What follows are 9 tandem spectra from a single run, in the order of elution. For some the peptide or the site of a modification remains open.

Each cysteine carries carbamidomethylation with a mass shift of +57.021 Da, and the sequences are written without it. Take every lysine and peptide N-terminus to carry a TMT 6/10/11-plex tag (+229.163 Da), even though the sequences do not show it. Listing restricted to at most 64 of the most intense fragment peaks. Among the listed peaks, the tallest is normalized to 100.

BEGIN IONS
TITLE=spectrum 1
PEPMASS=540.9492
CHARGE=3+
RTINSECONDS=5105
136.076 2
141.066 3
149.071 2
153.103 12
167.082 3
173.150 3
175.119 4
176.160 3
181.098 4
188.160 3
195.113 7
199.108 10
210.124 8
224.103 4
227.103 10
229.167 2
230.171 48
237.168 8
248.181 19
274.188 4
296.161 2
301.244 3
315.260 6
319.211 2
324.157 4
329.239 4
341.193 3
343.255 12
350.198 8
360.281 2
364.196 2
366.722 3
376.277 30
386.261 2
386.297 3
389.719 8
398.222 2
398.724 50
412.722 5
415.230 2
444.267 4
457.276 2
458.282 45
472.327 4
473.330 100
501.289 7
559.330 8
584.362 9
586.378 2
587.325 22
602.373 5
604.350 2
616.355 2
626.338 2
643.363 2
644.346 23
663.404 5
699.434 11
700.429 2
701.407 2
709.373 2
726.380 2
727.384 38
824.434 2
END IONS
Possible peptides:
  LDEGT[Phospho]PPEPK	very strong, 99%
Precursor error: +2.7 ppm
Intensity explained: 63%
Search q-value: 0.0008
Protein: Talin 2 (Tln2, A0A1L1SQ51)
Organism: Mus musculus
Neutral mass: 1619.826 Da
Fragment ions: 473.33 y2, 230.17 intact tag, 458.28 b2, 727.38 b5-H3PO4, 376.28 y1, 644.35 b4, 587.33 b3, 343.26 b1, 199.11 int. PE-CO, 227.10 int. PE, 584.36 y3-H2O, 237.17 y2^2+, 559.33 a3, 195.11 int. PP, 315.26 a1, 602.37 y3, 324.16 int. PPE, 626.34 b4-H2O, 824.43 b6-H3PO4, 616.36 a4

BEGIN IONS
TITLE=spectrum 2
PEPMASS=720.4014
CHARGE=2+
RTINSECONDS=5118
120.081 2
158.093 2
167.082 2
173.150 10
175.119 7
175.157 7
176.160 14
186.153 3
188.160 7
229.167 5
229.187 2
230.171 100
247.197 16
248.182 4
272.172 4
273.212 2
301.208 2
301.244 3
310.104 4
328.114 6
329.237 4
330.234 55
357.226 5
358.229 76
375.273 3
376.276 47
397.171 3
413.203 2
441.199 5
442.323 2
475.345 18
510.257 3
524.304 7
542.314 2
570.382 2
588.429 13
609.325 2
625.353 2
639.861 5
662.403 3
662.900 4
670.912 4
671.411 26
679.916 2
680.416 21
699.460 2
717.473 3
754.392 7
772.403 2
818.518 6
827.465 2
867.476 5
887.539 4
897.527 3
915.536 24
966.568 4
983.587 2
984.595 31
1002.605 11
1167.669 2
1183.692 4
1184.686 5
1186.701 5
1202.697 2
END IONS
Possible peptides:
  QPS[Phospho]TELVK	moderate, 75%
  QPST[Phospho]ELVK	very weak, 25%
These differ only in where the modification sits.
Protein: Probable ATP-dependent RNA helicase DDX10 (Ddx10, Q80Y44)
Organism: Mus musculus
Neutral mass: 1438.788 Da
Fragment ions (top candidate): 230.17 intact tag, 358.23 b1, 330.23 a1, 376.28 y1, 984.60 y7-H3PO4, 671.41 p-H3PO4^2+, 475.35 y2, 588.43 y3, 524.30 b3-H3PO4, 754.39 b5-H3PO4, 818.52 y5, 867.48 b6-H3PO4, 887.54 y6-H3PO4, 717.47 y4, 699.46 y4-H2O, 625.35 b4-H3PO4

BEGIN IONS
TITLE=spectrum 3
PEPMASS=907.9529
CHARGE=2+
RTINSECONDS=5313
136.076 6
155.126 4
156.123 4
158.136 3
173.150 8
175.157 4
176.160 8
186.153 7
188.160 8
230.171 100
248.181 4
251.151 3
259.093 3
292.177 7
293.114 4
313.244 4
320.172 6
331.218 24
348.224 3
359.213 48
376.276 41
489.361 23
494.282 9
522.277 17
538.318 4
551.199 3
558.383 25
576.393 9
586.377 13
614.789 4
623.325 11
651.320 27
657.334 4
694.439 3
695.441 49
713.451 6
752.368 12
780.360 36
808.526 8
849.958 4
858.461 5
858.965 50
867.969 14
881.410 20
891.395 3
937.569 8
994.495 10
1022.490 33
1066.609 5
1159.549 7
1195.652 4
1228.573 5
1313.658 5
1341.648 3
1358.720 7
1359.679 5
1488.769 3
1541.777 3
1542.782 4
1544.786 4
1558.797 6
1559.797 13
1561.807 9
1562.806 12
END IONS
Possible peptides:
  EYEEEIHS[Phospho]LK	very strong, 99%
Precursor error: +0.4 ppm
Intensity explained: 73%
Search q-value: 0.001
Protein: Ras/Rap GTPase-activating protein SynGAP (Syngap1, F6SEU4)
Organism: Mus musculus
Neutral mass: 1813.891 Da
Fragment ions: 230.17 intact tag, 858.97 p-H3PO4^2+, 695.44 y4-H3PO4, 359.21 b1, 376.28 y1, 780.36 b4, 1022.49 b6, 651.32 b3, 558.38 y3-H3PO4, 331.22 a1, 489.36 y2, 522.28 b2, 752.37 a4, 623.33 a3, 994.50 a6, 494.28 a2, 808.53 y5-H3PO4, 937.57 y6-H3PO4, 1159.55 b7, 1358.72 y9-H3PO4, 136.08 imm(Y), 1228.57 b8-H3PO4, 1066.61 y7-H3PO4, 614.79 b8-H3PO4^2+, 1195.65 y8-H3PO4, 293.11 int. YE, 891.40 b5-H2O, 251.15 int. IH, 259.09 int. EE, 1341.65 b9-H3PO4, 551.20 int. YEEE

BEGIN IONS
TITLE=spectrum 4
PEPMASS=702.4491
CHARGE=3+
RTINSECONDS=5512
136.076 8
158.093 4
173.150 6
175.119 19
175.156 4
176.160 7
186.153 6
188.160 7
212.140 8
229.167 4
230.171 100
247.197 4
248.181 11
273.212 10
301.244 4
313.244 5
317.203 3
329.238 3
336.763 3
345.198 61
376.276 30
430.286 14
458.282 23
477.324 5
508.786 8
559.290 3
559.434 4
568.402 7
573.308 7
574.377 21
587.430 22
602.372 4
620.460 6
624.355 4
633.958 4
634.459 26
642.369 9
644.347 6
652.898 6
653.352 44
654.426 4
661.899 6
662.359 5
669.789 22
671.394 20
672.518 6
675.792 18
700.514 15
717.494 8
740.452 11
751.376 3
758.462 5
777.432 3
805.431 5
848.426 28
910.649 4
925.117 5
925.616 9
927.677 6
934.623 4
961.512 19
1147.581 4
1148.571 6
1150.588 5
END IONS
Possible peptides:
  KIPLKPS[Phospho]PTK	very strong, 99%
Precursor error: +2.8 ppm
Intensity explained: 38%
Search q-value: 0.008
Protein: Phosphatidylinositol 4-phosphate 5-kinase type-1 alpha (Pip5k1a, P70182)
Organism: Mus musculus
Neutral mass: 2104.325 Da
Fragment ions: 230.17 intact tag, 376.28 y1, 634.46 b5^2+, 587.43 b1, 669.79 p-H3PO4^3+, 574.38 y3, 700.51 b2, 740.45 y5-H3PO4, 717.49 b7-H3PO4^2+, 568.40 int. PLK, 672.52 a2, 477.32 y2, 559.43 a1, 910.65 b4, 654.43 y8-H3PO4^2+

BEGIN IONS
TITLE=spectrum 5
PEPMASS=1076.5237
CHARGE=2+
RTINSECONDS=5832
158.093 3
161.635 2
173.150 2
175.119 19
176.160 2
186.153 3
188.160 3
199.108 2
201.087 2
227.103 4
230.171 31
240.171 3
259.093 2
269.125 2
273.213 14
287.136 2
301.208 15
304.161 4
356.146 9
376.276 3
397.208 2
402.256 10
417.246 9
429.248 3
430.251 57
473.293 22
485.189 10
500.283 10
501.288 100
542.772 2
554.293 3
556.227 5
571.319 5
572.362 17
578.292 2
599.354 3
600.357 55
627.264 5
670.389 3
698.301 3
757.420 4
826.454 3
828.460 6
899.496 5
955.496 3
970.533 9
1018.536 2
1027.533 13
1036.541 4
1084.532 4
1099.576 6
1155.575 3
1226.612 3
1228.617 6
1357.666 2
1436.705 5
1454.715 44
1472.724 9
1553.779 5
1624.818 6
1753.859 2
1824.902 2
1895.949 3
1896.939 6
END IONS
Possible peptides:
  AEAVPEEEAAASVAT[Phospho]LER	very strong, 99%
Precursor error: +1.3 ppm
Intensity explained: 89%
Protein: Neurabin-2 (Ppp1r9b, Q6R891)
Organism: Mus musculus
Neutral mass: 2151.033 Da
Fragment ions: 501.29 b3, 430.25 b2, 600.36 b4, 1454.72 y14-H3PO4, 230.17 intact tag, 473.29 a3, 175.12 y1, 572.36 a4, 301.21 b1, 273.21 a1, 1027.53 p-H3PO4^2+, 402.26 a2, 485.19 int. PEEE, 500.28 y4-H3PO4, 970.53 y10-H3PO4, 417.25 y3, 356.15 int. PEE, 1624.82 y16-H3PO4, 1228.62 y12-H3PO4, 828.46 y8-H3PO4, 1099.58 y11-H3PO4, 556.23 int. PEEEA, 1553.78 y15-H3PO4, 899.50 y9-H3PO4, 571.32 y5-H3PO4, 627.26 int. PEEEAA, 227.10 int. PE, 304.16 y2, 757.42 y7-H3PO4, 1084.53 b8, 826.45 b6, 1226.61 b10, 158.09 y1-NH3, 955.50 b7, 1155.58 b9, 670.39 y6-H3PO4, 199.11 int. PE-CO, 287.14 y2-NH3, 1753.86 y17-H3PO4, 1357.67 y13-H3PO4, 259.09 int. EE, 201.09 int. EA, 397.21 int. EAVP

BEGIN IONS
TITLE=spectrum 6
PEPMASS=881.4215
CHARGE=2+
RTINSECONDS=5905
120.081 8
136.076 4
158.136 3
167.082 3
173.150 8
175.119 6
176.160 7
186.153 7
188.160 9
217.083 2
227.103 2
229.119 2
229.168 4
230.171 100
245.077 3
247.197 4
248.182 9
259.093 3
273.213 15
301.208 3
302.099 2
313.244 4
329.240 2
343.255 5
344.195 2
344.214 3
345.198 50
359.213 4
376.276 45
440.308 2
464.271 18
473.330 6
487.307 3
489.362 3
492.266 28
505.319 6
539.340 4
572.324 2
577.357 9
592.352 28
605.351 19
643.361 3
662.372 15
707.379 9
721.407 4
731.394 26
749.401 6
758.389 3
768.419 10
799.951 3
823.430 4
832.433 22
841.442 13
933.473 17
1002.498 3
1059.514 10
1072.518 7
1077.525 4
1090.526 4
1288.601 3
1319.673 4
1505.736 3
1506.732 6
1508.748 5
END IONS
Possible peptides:
  DFLGS[Phospho]PEDSEK	very strong, 99%
Precursor error: +0.5 ppm
Intensity explained: 69%
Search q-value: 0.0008
Protein: Lethal(2) giant larvae protein homolog 1 (Llgl1, A0A0R4J0S4)
Organism: Mus musculus
Neutral mass: 1760.828 Da
Fragment ions: 230.17 intact tag, 345.20 b1, 376.28 y1, 492.27 b2, 592.35 y3, 731.39 b5-H3PO4, 832.43 p-H3PO4^2+, 605.35 b3, 464.27 a2, 933.47 y6, 662.37 b4, 1059.51 y8-H3PO4, 707.38 y4, 577.36 a3, 120.08 imm(F), 1072.52 b8-H3PO4, 505.32 y2, 1319.67 y10-H3PO4, 245.08 int. ED, 1002.50 y7-H3PO4, 487.31 y2-H2O, 1288.60 b10-H3PO4, 217.08 int. SE, 227.10 int. PE

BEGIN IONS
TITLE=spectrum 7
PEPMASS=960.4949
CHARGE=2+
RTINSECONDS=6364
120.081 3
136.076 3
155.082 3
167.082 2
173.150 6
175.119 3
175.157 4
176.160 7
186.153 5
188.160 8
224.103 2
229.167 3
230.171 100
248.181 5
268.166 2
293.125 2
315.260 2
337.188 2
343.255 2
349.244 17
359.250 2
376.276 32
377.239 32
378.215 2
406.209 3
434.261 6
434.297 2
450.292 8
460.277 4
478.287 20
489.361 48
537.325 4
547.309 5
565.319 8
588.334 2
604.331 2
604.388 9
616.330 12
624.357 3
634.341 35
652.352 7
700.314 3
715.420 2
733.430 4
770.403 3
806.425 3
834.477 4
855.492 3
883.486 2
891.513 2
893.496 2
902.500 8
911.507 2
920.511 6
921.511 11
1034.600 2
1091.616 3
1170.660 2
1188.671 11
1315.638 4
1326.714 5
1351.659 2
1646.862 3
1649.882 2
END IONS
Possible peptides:
  FTSS[Phospho]PGLSTEDLK	very strong, 98%
Precursor error: +3.0 ppm
Intensity explained: 73%
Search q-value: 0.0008
Protein: Peripheral plasma membrane protein CASK (Cask, O70589)
Organism: Mus musculus
Neutral mass: 1918.975 Da
Fragment ions: 230.17 intact tag, 489.36 y2, 634.34 b4-H3PO4, 377.24 b1, 376.28 y1, 478.29 b2, 349.24 a1, 921.51 y6, 1188.67 y9, 604.39 y3, 450.29 a2, 565.32 b3, 547.31 b3-H2O, 460.28 b2-H2O, 834.48 y5, 537.33 a3, 733.43 y4, 1091.62 y8, 120.08 imm(F), 155.08 int. PG, 1034.60 y7, 1170.66 y9-H2O, 911.51 p-H3PO4^2+, 715.42 y4-H2O, 268.17 int. PGL, 359.25 y1-NH3

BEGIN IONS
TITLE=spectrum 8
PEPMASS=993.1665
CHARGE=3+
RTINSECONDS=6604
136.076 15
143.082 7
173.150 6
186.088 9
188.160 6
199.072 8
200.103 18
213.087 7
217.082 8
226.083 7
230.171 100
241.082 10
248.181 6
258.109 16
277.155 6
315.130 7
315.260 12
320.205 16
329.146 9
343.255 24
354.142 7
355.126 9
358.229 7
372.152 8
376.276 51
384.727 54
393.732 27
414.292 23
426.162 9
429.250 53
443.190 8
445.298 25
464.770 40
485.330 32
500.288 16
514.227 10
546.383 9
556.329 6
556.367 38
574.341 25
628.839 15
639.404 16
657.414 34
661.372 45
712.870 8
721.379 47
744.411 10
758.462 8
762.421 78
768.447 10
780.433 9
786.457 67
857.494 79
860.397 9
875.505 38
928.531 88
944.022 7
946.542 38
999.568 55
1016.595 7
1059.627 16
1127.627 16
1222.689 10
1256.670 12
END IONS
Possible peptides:
  IAAATEAAAQENASEYLAITSES[Phospho]K	strong, 95%
Precursor error: +1.4 ppm
Intensity explained: 73%
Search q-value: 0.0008
Protein: Sodium channel regulatory subunit beta-1 (Scn1b, P97952)
Organism: Mus musculus
Neutral mass: 2976.478 Da
Fragment ions: 230.17 intact tag, 928.53 b8, 857.49 b7, 762.42 y5-H3PO4, 786.46 b6, 999.57 b9, 376.28 y1, 661.37 y4-H3PO4, 946.54 y7-H3PO4, 556.37 b4, 875.51 y6-H3PO4, 657.41 b5, 485.33 b3, 445.30 y2-H3PO4, 574.34 y3-H3PO4, 343.26 b1, 414.29 b2, 200.10 int. AQ, 1059.63 y8-H3PO4, 639.40 b5-H2O, 258.11 int. QE, 1127.63 b10, 136.08 imm(Y), 315.26 a1, 1256.67 b11, 768.45 b6-H2O, 1222.69 y9-H3PO4, 860.40 y5, 329.15 int. AQE, 186.09 int. NA, 199.07 int. SE-H2O, 217.08 int. SE, 372.15 int. QEN, 758.46 a6, 443.19 int. AQEN, 315.13 int. ENA, 354.14 int. QEN-H2O, 143.08 int. AA, 277.16 int. YL

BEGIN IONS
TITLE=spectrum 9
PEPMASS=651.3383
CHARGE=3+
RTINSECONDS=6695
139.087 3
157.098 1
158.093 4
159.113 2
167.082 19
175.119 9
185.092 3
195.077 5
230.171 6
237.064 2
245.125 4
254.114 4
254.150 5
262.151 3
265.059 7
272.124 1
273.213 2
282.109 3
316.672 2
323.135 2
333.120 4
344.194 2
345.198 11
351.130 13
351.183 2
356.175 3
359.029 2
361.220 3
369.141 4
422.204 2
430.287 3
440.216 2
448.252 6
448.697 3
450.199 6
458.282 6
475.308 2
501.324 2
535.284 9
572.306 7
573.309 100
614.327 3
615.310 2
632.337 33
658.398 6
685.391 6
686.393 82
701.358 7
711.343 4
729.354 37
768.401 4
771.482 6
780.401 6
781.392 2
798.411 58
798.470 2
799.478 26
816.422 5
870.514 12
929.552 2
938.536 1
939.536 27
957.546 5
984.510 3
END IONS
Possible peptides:
  DLDLLASVPS[Phospho]PSSVSR	very strong, 99%
Precursor error: +3.3 ppm
Intensity explained: 78%
Protein: Stromal membrane-associated protein 2 (Smap2, Q7TN29)
Organism: Mus musculus
Neutral mass: 1950.993 Da
Fragment ions: 573.31 b3, 686.39 b4, 798.41 y8-H3PO4, 632.34 y6, 939.54 b7-H2O, 799.48 b5, 167.08 int. PS-H2O, 870.51 b6, 345.20 b1, 535.28 y5, 175.12 y1, 265.06 int. PS[Phospho], 701.36 y7-H3PO4, 658.40 a4, 448.25 y4, 458.28 b2, 230.17 intact tag, 771.48 a5, 957.55 b7, 245.13 y2-NH3, 158.09 y1-NH3, 254.11 int. PSS-H2O, 614.33 y6-H2O, 262.15 y2, 361.22 y3, 430.29 a2, 984.51 y10-H3PO4, 185.09 int. PS, 448.70 y8^2+, 344.19 y3-NH3, 316.67 y6^2+, 351.18 y7-H3PO4^2+, 929.55 a7, 237.06 int. PS[Phospho]-CO, 615.31 y6-NH3, 272.12 int. PSS, 157.10 int. PS-CO

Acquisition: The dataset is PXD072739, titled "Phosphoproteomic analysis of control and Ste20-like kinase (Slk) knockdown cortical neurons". Species sampled: Mus musculus. Sample details: material: cultured cortical neurons; time: 14-15 days in vitro; medium: Basal Medium Eagle with B-27, FBS, glucose, L-glutamine; extract: phosphopeptide enrichment; mixed conditions: control vector (channels 126-128C) and Slk knockdown shRNA (channels 129N-131). Digestion of the proteins employed trypsin. Acquisition details: instrument Q Exactive, fragmentation HCD.